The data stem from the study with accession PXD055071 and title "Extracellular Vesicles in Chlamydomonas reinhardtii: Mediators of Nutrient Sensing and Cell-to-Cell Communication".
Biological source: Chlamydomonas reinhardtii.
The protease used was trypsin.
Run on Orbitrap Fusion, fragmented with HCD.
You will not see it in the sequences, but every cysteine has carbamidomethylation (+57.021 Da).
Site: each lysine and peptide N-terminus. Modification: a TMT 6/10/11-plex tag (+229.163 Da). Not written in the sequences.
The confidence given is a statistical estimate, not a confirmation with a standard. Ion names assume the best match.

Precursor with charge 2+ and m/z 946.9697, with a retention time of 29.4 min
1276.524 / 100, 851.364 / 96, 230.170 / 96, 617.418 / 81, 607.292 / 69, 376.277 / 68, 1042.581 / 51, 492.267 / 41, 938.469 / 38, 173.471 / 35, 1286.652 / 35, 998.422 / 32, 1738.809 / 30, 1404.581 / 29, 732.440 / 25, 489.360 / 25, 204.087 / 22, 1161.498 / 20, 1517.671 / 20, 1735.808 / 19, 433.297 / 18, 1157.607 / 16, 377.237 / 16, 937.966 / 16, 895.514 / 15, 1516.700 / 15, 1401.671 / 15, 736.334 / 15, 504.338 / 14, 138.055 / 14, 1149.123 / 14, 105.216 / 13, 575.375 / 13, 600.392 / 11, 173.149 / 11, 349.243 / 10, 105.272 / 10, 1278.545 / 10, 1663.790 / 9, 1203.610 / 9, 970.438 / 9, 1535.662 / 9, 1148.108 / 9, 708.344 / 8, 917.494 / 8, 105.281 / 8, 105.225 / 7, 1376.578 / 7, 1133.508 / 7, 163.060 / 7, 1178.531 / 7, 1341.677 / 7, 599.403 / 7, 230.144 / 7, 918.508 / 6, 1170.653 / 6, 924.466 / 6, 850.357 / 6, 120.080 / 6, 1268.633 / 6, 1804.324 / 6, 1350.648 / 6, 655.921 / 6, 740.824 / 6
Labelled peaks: 376.277 -> y_1 +K, 489.360 -> y_2 +L, 617.418 -> y_3 +Q, 732.440 -> y_4 +D, 895.514 -> y_5 +Y, 1042.581 -> y_6 +F, 1157.607 -> y_7 +D, 1286.652 -> y_8 +E, 1401.671 -> y_9 +D, 1516.700 -> y_10 +D, 377.237 -> b_1 +F, 492.267 -> b_2 +D, 607.292 -> b_3 +D, 736.334 -> b_4 +E, 851.364 -> b_5 +D, 998.422 -> b_6 +F, 1161.498 -> b_7 +Y, 1276.524 -> b_8 +D, 1404.581 -> b_9 +Q, 1517.671 -> b_10 +L, 600.392 -> y_3-17, 1268.633 -> y_8-18, 349.243 -> a_1, 708.344 -> a_4, 970.438 -> a_6, 1376.578 -> a_9, 937.966 -> precursor-18^2+, 938.469 -> precursor-17^2+, 120.080 -> immonium F, 230.170 -> intact tag
Shortlist:
1) FDDEDFYDQLK, high, 99%
Mods: only the fixed ones | Cleavages seen: 10 of 10 | Residues the ladder does not order: none